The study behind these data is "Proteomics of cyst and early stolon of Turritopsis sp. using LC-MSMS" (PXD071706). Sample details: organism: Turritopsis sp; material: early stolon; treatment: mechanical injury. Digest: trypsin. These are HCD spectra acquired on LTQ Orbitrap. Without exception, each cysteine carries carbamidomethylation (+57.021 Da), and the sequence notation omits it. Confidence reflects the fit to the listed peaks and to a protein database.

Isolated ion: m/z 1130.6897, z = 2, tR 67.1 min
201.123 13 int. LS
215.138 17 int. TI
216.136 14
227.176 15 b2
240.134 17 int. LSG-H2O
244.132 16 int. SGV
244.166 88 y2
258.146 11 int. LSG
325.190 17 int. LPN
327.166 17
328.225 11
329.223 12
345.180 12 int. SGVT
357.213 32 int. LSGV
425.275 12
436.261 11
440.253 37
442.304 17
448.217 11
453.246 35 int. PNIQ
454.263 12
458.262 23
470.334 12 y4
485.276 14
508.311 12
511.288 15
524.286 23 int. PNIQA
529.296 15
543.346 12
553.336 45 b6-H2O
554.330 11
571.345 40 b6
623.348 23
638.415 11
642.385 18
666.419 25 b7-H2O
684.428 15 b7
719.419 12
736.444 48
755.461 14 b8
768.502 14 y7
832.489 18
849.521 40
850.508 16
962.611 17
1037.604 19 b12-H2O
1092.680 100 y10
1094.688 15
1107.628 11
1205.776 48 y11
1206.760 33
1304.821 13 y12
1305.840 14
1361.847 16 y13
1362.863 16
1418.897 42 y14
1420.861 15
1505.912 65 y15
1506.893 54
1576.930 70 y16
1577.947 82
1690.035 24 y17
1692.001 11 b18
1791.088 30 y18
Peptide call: LLSGVTIASGGVLPNIQAVLLPK
Conf.: 0.99
PTMs: none
Formula: C104H182N26O29
Precursor error: +3.6 ppm
Share of listed intensity explained: 56%
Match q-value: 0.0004
Neutral mass: 2259.365 Da